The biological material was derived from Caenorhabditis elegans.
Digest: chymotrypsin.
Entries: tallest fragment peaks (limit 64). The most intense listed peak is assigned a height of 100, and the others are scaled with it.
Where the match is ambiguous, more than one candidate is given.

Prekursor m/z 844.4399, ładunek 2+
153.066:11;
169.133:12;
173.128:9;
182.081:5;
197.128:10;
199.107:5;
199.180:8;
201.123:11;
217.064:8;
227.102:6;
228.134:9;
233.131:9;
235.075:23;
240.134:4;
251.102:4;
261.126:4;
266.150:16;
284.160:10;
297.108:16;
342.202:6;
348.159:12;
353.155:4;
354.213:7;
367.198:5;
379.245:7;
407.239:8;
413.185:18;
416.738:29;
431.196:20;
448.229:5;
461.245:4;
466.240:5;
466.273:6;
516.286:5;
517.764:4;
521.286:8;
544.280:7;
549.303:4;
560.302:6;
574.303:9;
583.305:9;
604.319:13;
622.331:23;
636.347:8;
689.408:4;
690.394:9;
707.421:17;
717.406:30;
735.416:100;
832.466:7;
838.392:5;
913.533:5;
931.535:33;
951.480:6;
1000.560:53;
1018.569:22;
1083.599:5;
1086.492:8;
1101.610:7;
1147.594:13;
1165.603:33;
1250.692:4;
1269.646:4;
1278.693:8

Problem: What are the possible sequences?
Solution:
1. VGIHNTLPVSM[+15.9949]IIDY	99%

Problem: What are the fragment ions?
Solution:
169.133 int. PV-CO
182.081 y1
197.128 int. PV
217.064 int. SM[+15.9949]-H2O
233.131 int. M[+15.9949]I-CO
235.075 int. SM[+15.9949]
261.126 int. M[+15.9949]I
266.150 int. PVS-H2O
284.160 int. PVS
297.108 y2
342.202 int. IID
348.159 int. SM[+15.9949]I
353.155 int. HNT
379.245 a4
407.239 b4
416.738 b8++
431.196 int. PVSM[+15.9949]
461.245 int. SM[+15.9949]II
466.240 int. IHNT
466.273 b9++
521.286 b5
544.280 int. PVSM[+15.9949]I
574.303 b11-H2O++
583.305 b11++
604.319 b6-H2O
622.331 b6
707.421 a7
717.406 b7-H2O
735.416 b7
832.466 b8
913.533 b9-H2O
931.535 b9
1000.560 b10-H2O
1018.569 b10
1101.610 b11-CH4SO
1147.594 b11-H2O
1165.603 b11
1250.692 a12
1278.693 b12